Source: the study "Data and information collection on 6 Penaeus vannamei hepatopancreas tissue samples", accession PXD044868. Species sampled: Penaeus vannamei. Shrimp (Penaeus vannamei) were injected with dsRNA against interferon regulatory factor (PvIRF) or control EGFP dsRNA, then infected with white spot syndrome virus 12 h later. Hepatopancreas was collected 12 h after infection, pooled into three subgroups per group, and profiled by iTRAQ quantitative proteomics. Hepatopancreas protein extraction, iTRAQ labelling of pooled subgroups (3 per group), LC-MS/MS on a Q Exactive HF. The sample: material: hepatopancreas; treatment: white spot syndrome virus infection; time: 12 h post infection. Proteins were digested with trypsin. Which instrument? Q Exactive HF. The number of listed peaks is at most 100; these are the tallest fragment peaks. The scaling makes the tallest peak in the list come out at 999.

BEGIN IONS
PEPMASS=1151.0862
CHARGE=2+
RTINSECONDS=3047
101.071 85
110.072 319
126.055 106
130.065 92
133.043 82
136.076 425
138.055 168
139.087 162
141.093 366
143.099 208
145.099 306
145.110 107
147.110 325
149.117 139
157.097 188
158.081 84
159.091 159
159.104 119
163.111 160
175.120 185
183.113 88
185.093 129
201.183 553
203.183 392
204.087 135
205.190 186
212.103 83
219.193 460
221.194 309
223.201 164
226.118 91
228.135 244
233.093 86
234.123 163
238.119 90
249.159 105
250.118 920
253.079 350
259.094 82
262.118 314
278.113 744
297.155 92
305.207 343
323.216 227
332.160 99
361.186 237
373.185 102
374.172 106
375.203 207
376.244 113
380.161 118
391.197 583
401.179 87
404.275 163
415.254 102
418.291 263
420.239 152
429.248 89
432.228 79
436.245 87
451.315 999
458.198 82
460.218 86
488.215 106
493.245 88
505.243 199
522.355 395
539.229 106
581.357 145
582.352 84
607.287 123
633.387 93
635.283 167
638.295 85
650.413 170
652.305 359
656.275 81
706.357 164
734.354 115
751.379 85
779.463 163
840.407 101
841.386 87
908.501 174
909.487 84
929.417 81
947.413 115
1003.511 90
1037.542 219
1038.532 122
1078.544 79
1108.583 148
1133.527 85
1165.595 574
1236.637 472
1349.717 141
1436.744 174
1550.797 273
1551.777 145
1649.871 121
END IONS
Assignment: NYINFVNSLAGAEEEQAK[iTRAQ8plex] 0.99
Modified residues: an iTRAQ 8-plex tag on K18; Calculated monoisotopic mass: 2300.1591 Da; Mass error: -0.6 ppm; Share of listed intensity explained: 47%; Bonds covered: 16 of 17; Observed mass: 2300.158 Da; Order not fixed by the main ion series: N1-Y2
Matched peaks: Q immonium = 101.071, Y immonium = 136.076, IN internal = 228.135, NF-CO internal = 234.123, a2 = 250.118, EE internal = 259.094, NF internal = 262.118, b2 = 278.113, NFV internal = 361.186, b3-H2O = 373.185, b3-NH3 = 374.172, INF internal = 375.203, b3 = 391.197, y1 = 451.315, b4-NH3 = 488.215, b4 = 505.243, y2 = 522.355, y3-NH3 = 633.387, b5-NH3 = 635.283, y3 = 650.413, b5 = 652.305, b6-NH3 = 734.354, b6 = 751.379, y4 = 779.463, y5 = 908.501, y6 = 1037.542, y7 = 1108.583, y8 = 1165.595, y9 = 1236.637, y10 = 1349.717, y11 = 1436.744, y12 = 1550.797, y13 = 1649.871